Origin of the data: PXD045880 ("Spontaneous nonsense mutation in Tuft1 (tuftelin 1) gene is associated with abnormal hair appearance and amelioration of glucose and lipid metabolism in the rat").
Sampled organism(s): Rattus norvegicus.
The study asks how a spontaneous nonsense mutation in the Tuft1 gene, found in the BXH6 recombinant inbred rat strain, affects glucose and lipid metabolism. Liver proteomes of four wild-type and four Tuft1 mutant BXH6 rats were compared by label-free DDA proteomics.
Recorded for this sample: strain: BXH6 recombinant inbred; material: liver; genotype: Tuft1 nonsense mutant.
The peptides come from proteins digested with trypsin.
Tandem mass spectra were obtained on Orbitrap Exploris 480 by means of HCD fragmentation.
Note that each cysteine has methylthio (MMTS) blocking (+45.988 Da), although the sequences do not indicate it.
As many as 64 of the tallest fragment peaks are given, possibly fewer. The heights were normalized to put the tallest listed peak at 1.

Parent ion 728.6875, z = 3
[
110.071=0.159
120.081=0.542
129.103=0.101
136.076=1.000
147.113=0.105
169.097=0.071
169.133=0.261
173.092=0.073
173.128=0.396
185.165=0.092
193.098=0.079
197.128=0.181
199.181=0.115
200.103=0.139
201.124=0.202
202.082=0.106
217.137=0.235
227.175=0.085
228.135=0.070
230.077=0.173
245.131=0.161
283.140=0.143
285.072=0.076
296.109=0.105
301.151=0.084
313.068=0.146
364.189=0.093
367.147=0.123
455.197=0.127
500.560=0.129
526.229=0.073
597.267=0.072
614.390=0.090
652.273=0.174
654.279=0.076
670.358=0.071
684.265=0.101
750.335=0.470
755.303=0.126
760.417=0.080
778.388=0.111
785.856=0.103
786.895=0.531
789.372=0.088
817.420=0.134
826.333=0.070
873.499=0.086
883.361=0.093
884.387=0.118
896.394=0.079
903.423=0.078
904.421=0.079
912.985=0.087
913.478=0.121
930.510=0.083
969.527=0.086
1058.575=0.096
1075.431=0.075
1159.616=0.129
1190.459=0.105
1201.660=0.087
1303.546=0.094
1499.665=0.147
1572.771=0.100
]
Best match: SLYCVPANMTQLFLESGHK
ID confidence: 0.99
Modifications: only the fixed ones | Chemical formula: C96H150N24O28S3 | Calculated monoisotopic mass: 2183.0214 Da | Precursor error: +8.8 ppm | Share of listed intensity explained: 51% | Bonds covered: 9 of 18 | Precursor neutral mass: 2183.041 Da
Fragment annotation:
  110.071 immonium H
  120.081 immonium F
  129.103 y1-H2O+
  136.076 immonium Y
  147.113 y1+
  169.097 int. PA
  169.133 int. VP-CO
  173.128 a2+
  197.128 int. VP
  201.124 b2+
  283.140 int. PAN
  285.072 int. YC-CO
  313.068 int. YC
  364.189 b3+
  670.358 y6+
  778.388 y14-NH3++
  786.895 y14++
  817.420 y7+
  913.478 y8-NH3+
  930.510 y8+
  1058.575 y9+
  1159.616 y10+
  1572.771 y14+